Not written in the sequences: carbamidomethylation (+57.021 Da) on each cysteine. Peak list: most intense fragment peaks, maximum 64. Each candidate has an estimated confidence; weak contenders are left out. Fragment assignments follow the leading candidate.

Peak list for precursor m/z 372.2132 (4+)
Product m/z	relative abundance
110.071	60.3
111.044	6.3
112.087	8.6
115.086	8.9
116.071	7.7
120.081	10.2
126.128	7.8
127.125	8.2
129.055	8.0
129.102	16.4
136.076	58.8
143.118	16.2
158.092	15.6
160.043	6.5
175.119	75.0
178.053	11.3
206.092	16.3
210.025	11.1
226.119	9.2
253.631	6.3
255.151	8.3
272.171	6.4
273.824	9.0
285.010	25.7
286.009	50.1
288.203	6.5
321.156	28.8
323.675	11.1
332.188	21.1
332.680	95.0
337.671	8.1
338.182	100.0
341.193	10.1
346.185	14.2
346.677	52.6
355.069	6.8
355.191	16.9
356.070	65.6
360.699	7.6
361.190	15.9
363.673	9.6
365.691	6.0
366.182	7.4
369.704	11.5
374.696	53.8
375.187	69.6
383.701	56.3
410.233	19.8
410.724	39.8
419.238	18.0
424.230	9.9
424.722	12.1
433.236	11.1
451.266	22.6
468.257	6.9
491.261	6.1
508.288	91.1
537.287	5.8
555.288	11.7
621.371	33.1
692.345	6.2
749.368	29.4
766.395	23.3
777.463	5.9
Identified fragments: y1 = 175.119, y2 = 338.182, y3 = 451.266, y4 = 508.288, y5 = 621.371, y7 = 777.463, b6++ = 355.191, b7 = 766.395, b7++ = 383.701, b8++ = 433.236, y1-NH3 = 158.092, y2-NH3 = 321.156, y4-NH3 = 491.261, b4-NH3 = 468.257, b5-NH3 = 555.288, b6-NH3 = 692.345, b6-H2O++ = 346.185, b6-NH3++ = 346.677, b7-NH3 = 749.368, b7-H2O++ = 374.696, b7-NH3++ = 375.187, b8-H2O++ = 424.230, b8-NH3++ = 424.722, Imm-H = 110.071, Imm-R-NH3 = 112.087, Imm-Y = 136.076
Match: QTVRSHGVLGLYR (0.99)
Mods: none
Molecular formula: C65H108N22O18
Calculated mass: 1484.8212 Da
Precursor mass error: +1.7 ppm
Backbone bonds with an ion: 7 of 12
Source protein: Tricarboxylate transport protein, mitochondrial (Slc25a1, Q8JZU2)
Position in protein: 73-85
Residues the ladder does not order: Q1-H6

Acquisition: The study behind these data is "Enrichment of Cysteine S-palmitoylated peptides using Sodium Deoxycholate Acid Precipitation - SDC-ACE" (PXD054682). Species listed for the study: Acyrthosiphon pisum and Mus musculus. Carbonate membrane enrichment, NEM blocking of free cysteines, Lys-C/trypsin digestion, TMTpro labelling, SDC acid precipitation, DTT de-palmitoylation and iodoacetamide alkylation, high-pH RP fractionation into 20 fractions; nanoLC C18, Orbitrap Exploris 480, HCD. Conditions of this sample: material: tissue membrane protein fraction (pooled TMT mix of six tissues); tmt channels: kidney, heart, brain, liver, brown adipose tissue, white adipose tissue (2 replicates each), tissue mixture; extract: SDC-ACE enriched de-palmitoylated peptides; method: TMTpro labelling, high pH RP fractionation, Orbitrap Exploris 480, HCD; fraction: high pH fraction 03. The proteins had been digested by trypsin. Fragmentation | HCD.